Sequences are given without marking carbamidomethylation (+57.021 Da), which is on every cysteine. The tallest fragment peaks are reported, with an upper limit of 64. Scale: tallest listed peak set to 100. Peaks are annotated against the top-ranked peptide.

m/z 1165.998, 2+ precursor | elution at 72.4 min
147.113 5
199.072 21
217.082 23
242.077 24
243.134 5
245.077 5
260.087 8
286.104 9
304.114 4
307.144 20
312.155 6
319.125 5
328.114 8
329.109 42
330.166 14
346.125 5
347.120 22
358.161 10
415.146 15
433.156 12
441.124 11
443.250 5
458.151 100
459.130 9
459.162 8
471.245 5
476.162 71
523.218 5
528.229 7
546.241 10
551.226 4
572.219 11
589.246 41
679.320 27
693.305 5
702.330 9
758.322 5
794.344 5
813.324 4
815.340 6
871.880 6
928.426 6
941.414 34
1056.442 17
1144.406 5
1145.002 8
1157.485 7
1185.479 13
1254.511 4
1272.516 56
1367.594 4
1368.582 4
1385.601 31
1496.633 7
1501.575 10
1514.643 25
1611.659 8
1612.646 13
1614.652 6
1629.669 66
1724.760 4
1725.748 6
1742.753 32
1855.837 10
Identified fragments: 147.113: y(1) | 307.144: y(2) | 523.218: y(4) | 679.320: y(5) | 794.344: y(6) | 941.414: y(7) | 1056.442: y(8) | 1185.479: y(9) | 1272.516: y(10) | 1385.601: y(11) | 693.305: y(11)^2 | 1514.643: y(12) | 1629.669: y(13) | 815.340: y(13)^2 | 1742.753: y(14) | 871.880: y(14)^2 | 1855.837: y(15) | 928.426: y(15)^2 | 260.087: b(2) | 347.120: b(3) | 476.162: b(4) | 589.246: b(5) | 702.330: b(6) | 1254.511: y(10)-H2O | 1367.594: y(11)-H2O | 1368.582: y(11)-NH3 | 1496.633: y(12)-H2O | 1611.659: y(13)-H2O | 1612.646: y(13)-NH3 | 242.077: b(2)-H2O | 329.109: b(3)-H2O | 458.151: b(4)-H2O | 319.125: a(3) | 1157.485: precursor-NH3^2 | 199.072: int(ES-H2O) | 217.082: int(ES) | 243.134: int(EL) | 245.077: int(DE) | 312.155: int(SEL-H2O) | 328.114: int(ESE-H2O) | 330.166: int(SEL) | 346.125: int(ESE) | 358.161: int(IDE) | 443.250: int(SELI) | 471.245: int(ELID)
Plausible peptides:
#1 [+43.0058]-SESELIDELSEDFDRSECK (confident)
Modifications: carbamylation on the N-terminus; Calculated mass: 2329.9856 Da; Explained intensity: 85%; Protein's organism: Homo sapiens; Observed mass: 2329.981 Da; Stretches of unproven order: S1-E2, S16-E17

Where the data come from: Sample species: Homo sapiens. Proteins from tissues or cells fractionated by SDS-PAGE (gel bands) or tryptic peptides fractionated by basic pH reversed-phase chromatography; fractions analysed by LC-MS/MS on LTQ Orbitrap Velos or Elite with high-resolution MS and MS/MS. Conditions of this sample: clinical group: histologically normal; time: adult; material: CD4+ T cells; extract: basic reversed-phase peptide fractionation; method: basic reversed-phase fractionation, LTQ Orbitrap Elite; fraction: 09. The digest was prepared with trypsin. Fragmented using HCD.